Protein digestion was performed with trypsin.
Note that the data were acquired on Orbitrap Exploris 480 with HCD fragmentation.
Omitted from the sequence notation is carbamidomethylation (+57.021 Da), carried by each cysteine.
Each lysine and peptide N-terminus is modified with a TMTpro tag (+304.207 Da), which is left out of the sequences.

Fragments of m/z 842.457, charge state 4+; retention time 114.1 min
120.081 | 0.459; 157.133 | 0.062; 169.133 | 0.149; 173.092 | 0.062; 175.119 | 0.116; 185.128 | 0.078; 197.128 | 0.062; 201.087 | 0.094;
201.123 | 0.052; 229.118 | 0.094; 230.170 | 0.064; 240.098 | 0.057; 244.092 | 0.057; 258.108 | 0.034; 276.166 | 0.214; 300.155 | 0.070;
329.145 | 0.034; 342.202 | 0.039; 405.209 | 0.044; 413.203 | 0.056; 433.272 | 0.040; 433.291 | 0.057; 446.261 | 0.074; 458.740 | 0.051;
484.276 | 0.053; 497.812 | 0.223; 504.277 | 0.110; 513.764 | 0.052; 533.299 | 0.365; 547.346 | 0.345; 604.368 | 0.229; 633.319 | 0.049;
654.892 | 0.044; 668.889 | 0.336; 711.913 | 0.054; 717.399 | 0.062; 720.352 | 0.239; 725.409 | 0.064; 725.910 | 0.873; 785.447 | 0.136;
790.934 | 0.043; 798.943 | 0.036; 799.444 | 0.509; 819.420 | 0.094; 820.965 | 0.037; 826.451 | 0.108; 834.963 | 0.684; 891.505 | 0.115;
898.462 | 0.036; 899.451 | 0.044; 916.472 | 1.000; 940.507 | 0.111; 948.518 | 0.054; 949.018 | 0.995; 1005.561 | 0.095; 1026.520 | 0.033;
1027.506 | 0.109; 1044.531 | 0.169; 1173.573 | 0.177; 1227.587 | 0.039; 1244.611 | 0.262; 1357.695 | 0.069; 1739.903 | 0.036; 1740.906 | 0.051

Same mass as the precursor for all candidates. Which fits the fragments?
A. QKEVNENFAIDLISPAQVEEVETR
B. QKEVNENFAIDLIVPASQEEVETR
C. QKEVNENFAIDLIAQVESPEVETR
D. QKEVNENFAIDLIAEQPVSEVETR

Choice D (QKEVNENFAIDLIAEQPVSEVETR).

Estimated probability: 0.99
Ion assignments:
175.119: y1
276.166: y2
405.209: y3
504.277: y4
633.319: y5
720.352: y6
819.420: y7
916.472: y8
458.740: y8²⁺
1044.531: y9
1173.573: y10
1244.611: y11
1357.695: y12
433.272: b1
433.291: b2²⁺
497.812: b3²⁺
547.346: b4²⁺
604.368: b5²⁺
668.889: b6²⁺
725.910: b7²⁺
799.444: b8²⁺
834.963: b9²⁺
891.505: b10²⁺
949.018: b11²⁺
1005.561: b12²⁺
898.462: y8-H2O
899.451: y8-NH3
1026.520: y9-H2O
1027.506: y9-NH3
513.764: y9-H2O²⁺
1227.587: y11-NH3
717.399: b7-NH3²⁺
790.934: b8-NH3²⁺
826.451: b9-NH3²⁺
940.507: b11-NH3²⁺
157.133: int AI-CO
169.133: int PV-CO
173.092: int AE-CO
185.128: int AI
197.128: int PV
201.087: int AE
201.123: int EV-CO
229.118: int EV
240.098: int EQ-H2O
244.092: int NE
258.108: int EQ
300.155: int AID
329.145: int AEQ
342.202: int IDL
413.203: int PVSE
120.081: Imm-F